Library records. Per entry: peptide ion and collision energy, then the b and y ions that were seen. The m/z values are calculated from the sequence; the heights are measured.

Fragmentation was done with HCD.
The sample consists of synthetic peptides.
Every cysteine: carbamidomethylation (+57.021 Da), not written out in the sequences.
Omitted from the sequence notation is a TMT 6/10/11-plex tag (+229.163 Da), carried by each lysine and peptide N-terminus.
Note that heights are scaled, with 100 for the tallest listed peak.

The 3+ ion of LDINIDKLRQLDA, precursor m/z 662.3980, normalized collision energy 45
205.082 (I=7) = y2
343.254 (I=26) = b1
458.281 (I=100) = b2
536.837 (I=17) = y7^2+
571.365 (I=26) = b3
602.326 (I=5) = y5
635.892 (I=12) = b7^2+
685.408 (I=38) = b4
692.434 (I=8) = b8^2+
715.410 (I=4) = y6
764.456 (I=5) = y11^2+
770.485 (I=5) = b9^2+
798.492 (I=7) = b5
913.519 (I=20) = b6
1072.668 (I=3) = y7
1187.695 (I=3) = y8

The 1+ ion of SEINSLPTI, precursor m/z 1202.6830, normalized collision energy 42
233.150 (I=4) = y2
317.202 (I=31) = b1
330.202 (I=3) = y3
446.245 (I=100) = b2
559.329 (I=35) = b3
673.372 (I=61) = b4
760.404 (I=17) = b5

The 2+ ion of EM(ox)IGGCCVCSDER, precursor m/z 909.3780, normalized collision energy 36
175.119 (I=30) = y1
304.162 (I=100) = y2
359.213 (I=31) = b1
419.188 (I=3) = y3
506.248 (I=9) = b2
619.332 (I=3) = b3
666.251 (I=5) = y5
676.354 (I=2) = b4
733.375 (I=3) = b5
765.320 (I=5) = y6
893.406 (I=3) = b6
925.350 (I=4) = y7
1053.437 (I=4) = b7
1085.381 (I=3) = y8
1142.402 (I=6) = y9
1152.505 (I=2) = b8
1199.424 (I=23) = y10
1312.508 (I=11) = y11
1514.594 (I=2) = b11

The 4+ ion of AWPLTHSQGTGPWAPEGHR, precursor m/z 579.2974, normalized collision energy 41
175.119 (I=40) = y1
298.151 (I=35) = y5^2+
301.207 (I=21) = b1
312.178 (I=5) = y2
369.199 (I=51) = y3
468.269 (I=16) = b6^2+
487.287 (I=42) = b2
498.242 (I=40) = y4
511.785 (I=23) = b7^2+
575.814 (I=13) = b8^2+
584.339 (I=4) = b3
595.295 (I=100) = y5
604.325 (I=17) = b9^2+
654.849 (I=6) = b10^2+
666.332 (I=21) = y6
683.359 (I=25) = b11^2+
697.423 (I=19) = b4
731.886 (I=4) = b12^2+
798.471 (I=28) = b5
852.411 (I=5) = y7
935.530 (I=7) = b6

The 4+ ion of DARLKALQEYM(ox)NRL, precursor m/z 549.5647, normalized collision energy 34
132.102 (I=6) = y1
286.671 (I=6) = b3^2+
345.197 (I=100) = b1
371.910 (I=6) = b6^3+
402.246 (I=9) = y3
409.604 (I=6) = b7^3+
452.291 (I=21) = b8^3+
495.305 (I=59) = b9^3+
549.659 (I=53) = b10^3+
598.671 (I=9) = b11^3+
617.687 (I=35) = y13^3+
636.685 (I=6) = b12^3+
712.345 (I=6) = y5
742.453 (I=6) = b9^2+
841.387 (I=3) = y6